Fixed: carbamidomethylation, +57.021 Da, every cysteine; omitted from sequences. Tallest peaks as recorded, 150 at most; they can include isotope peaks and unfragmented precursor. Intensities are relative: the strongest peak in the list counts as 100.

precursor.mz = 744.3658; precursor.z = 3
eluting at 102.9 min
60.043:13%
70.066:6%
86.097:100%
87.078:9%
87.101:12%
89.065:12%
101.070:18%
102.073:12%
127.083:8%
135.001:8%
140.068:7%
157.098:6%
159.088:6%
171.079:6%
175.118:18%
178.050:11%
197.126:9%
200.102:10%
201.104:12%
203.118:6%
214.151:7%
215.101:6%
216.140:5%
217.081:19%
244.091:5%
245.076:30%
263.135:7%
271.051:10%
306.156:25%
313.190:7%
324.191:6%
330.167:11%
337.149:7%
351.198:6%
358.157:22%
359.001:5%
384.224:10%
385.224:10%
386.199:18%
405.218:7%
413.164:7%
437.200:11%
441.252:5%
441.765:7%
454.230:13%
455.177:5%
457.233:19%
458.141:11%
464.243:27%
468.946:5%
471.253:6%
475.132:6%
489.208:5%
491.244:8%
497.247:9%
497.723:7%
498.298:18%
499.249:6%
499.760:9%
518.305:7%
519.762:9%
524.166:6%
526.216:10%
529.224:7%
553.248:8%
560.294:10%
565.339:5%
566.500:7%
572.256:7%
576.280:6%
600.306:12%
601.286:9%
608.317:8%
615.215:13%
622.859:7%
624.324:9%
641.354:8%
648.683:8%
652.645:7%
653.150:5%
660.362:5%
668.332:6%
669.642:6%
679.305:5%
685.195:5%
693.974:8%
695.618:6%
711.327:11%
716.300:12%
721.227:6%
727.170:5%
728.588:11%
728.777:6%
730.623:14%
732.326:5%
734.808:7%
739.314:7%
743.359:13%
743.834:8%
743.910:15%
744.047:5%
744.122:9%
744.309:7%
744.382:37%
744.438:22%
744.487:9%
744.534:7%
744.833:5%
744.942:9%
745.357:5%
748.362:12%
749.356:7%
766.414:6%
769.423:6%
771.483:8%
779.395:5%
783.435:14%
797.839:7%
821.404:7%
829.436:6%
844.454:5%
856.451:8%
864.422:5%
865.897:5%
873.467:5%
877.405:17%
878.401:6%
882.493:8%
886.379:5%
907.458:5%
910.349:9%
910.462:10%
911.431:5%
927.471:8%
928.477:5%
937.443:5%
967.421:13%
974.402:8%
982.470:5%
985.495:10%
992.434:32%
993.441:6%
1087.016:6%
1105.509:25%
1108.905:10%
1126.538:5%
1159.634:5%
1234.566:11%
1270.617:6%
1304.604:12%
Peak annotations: imm(L/I) at 86.097, y8 at 992.434, b2 at 245.076, b8 2+ at 464.243, y2 at 306.156, y9 at 1105.509, b3 at 358.157, b4 at 457.233, a2 at 217.081, int VDK[Carbamyl] at 386.199, imm(Q) at 101.070, y1 at 175.118, y7 at 877.405, y6 at 748.362, imm(L/I) isotope at 87.101, y11 at 1304.604, a3 at 330.167, int LAAQ at 384.224, y17-NH3 2+ at 985.495, b8-NH3 at 910.462, b9 2+ at 499.760, b7 at 856.451, b8 at 927.471, b9-NH3 2+ at 491.244, y8-H2O at 974.402, y4 at 518.305, y14-H2O 2+ at 821.404, b5 at 572.256, y8 isotope at 993.441, y3 2+ at 203.118, int DEDD at 475.132, y7 isotope at 878.401, int DK[Carbamyl]LA at 471.253, b8 isotope at 928.477
Sequence: DEIVDK[Carbamyl]LAAQIDEDDLVMR
Match confidence: fairly confident
Also possible: none close
Mods: carbamylation on K6
Elemental formula: C93H155N25O36S
Calculated mass: 2230.0787 Da
Intensity explained: 37%
Protein's organism: Haloferax mediterranei
Precursor neutral mass: 2230.076 Da
Order taken from the database: D1-E2, K6-L7

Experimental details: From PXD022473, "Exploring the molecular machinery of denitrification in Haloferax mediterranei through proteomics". Derived from Haloferax mediterranei ATCC 33500. Recorded for this sample: strain: R-4 (ATCC 33500); material: membrane fraction (detergent micelles); genotype: wild type; treatment: anaerobic with 50 mM nitrate (denitrifying); time: 6 days anaerobic incubation; medium: 20% salt water with 0.5% yeast extract; extract: Triton X-100 solubilised membrane proteins; method: reversed-phase peptide LC, positive ESI QTOF, Auto MS/MS. Proteolysis: trypsin. Fragmentation used: CID.